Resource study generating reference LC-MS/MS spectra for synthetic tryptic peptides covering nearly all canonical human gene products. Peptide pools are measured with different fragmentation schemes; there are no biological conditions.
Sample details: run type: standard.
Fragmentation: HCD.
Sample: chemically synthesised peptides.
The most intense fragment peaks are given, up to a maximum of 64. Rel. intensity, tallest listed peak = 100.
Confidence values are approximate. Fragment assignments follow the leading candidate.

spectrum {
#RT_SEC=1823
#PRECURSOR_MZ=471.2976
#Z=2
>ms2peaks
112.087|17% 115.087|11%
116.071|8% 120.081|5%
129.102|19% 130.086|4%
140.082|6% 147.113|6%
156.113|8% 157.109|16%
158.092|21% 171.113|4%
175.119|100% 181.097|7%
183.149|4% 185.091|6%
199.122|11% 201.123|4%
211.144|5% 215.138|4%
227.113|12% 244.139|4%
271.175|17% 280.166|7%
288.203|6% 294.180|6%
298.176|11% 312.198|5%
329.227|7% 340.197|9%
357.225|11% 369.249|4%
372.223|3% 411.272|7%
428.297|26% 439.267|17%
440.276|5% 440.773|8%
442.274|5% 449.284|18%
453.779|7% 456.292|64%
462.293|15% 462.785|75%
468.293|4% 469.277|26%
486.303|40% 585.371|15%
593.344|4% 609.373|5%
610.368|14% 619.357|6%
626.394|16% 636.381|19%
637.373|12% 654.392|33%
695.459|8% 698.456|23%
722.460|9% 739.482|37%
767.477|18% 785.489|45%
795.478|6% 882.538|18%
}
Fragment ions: 175.12 (y(1)), 288.20 (y(2)), 486.30 (y(4)), 585.37 (y(5)), 698.46 (y(6)), 785.49 (y(7)), 244.14 (b(2)), 357.23 (b(3)), 456.29 (b(4)), 654.39 (b(6)), 767.48 (b(7)), 157.11 (y(1)-H2O), 158.09 (y(1)-NH3), 271.18 (y(2)-NH3), 372.22 (y(3)-NH3), 468.29 (y(4)-H2O), 469.28 (y(4)-NH3), 227.11 (b(2)-NH3), 340.20 (b(3)-NH3), 439.27 (b(4)-NH3), 636.38 (b(6)-H2O), 329.23 (a(3)), 428.30 (a(4)), 626.39 (a(6)), 739.48 (a(7)), 462.29 (prec-H2O^2), 462.79 (prec-NH3^2), 201.12 (int(SL)), 215.14 (int(TL)), 280.17 (int(VPT-H2O)), 298.18 (int(VPT)), 112.09 (immonium R-NH3)
Call: RSLVPTLR (0.99)
Modified residues: none
Chemical formula: C41H76N14O11
Precursor mass error: -1.2 ppm
Matched intensity: 74%
Backbone bonds with an ion: 6 of 7
Measured neutral mass: 940.581 Da
Order not shown by the fragments: P5-T6